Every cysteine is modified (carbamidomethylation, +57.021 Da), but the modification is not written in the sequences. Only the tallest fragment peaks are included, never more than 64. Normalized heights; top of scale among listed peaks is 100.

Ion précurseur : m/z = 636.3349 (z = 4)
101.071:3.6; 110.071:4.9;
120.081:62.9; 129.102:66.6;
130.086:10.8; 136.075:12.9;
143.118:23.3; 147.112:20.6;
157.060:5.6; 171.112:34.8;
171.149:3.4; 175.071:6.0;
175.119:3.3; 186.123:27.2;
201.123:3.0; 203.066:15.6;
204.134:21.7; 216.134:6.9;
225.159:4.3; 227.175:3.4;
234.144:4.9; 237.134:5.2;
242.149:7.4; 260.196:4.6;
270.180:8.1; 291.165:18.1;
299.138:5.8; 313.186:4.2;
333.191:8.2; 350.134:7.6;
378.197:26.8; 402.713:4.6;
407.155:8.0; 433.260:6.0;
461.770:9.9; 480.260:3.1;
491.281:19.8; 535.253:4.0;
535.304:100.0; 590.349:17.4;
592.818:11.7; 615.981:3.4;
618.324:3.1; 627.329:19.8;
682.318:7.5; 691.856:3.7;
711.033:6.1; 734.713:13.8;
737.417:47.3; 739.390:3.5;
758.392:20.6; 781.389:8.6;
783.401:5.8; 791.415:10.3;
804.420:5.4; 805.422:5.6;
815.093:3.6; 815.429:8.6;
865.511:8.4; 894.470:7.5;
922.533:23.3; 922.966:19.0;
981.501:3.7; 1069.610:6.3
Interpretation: VAVAAASKPHVEIRQDGDQFYIK (90%)
PTMs: none
Elemental formula: C114H180N32O34
Calculated mass: 2541.3340 Da
Precursor error: -9.2 ppm
Intensity explained: 40%
Backbone bonds with an ion: 9 of 22
Organism: Homo sapiens
Measured neutral mass: 2541.310 Da
Annotation: 101.071 [immonium Q], 110.071 [immonium H], 120.081 [immonium F], 129.102 [y1-H2O], 130.086 [y1-NH3], 136.075 [immonium Y], 143.118 [a2], 147.112 [y1], 171.112 [b2], 242.149 [int(AVA)], 260.196 [y2], 270.180 [b3], 313.186 [int(SKP)], 691.856 [y11^2+], 711.033 [y18^3+], 734.713 [y19^3+], 758.392 [y20^3+], 791.415 [y21^3+], 815.093 [y22^3+], 815.429 [y22^3+ isotope], 922.966 [y15^2+]

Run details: Sample origin: Homo sapiens. Sample details: method: strong cation exchange fractionation; extract: strong cation exchange peptide fraction; fraction: SCX fraction X. Protease used: trypsin. How were the ions fragmented? By HCD.